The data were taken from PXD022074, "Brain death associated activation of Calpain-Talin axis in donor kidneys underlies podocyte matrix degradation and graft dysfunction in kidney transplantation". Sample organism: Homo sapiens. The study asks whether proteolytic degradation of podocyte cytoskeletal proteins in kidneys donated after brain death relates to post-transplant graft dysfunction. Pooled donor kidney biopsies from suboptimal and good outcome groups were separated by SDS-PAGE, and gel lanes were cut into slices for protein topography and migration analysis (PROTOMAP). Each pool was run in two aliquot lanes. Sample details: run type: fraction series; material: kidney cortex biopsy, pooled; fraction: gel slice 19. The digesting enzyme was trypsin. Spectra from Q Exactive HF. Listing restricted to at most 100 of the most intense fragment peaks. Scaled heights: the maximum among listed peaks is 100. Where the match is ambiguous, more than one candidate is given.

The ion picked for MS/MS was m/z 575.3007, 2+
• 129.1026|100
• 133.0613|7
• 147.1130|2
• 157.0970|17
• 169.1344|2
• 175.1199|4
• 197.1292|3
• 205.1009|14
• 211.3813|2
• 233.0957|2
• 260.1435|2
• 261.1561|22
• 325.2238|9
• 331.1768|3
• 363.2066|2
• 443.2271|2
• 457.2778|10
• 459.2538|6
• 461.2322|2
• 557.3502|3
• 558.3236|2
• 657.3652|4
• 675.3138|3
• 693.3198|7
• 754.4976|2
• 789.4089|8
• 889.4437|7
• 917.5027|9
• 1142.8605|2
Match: TMKGSSTPVKN [confident, 99%]
Formula: C47H84N14O17S
Calculated monoisotopic mass: 1148.5860 Da
Precursor mass error: +0.8 ppm
Matched intensity: 41%
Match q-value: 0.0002
Protein match: Dynactin subunit 6 (DCTN6, O00399)
Position in protein: 180-190
Stretches of unproven order: T1-M2, G4-S6, P8-V9
Assigned peaks: 261.1561 = y2+, 205.1009 = a2+, 457.2778 = y4+, 917.5027 = y9+, 325.2238 = PVK internal, 789.4089 = y8+, 133.0613 = y1+, 889.4437 = b9+, 693.3198 = b7+, 459.2538 = y9++, 675.3138 = b7-H2O+, 558.3236 = y5+, 233.0957 = b2+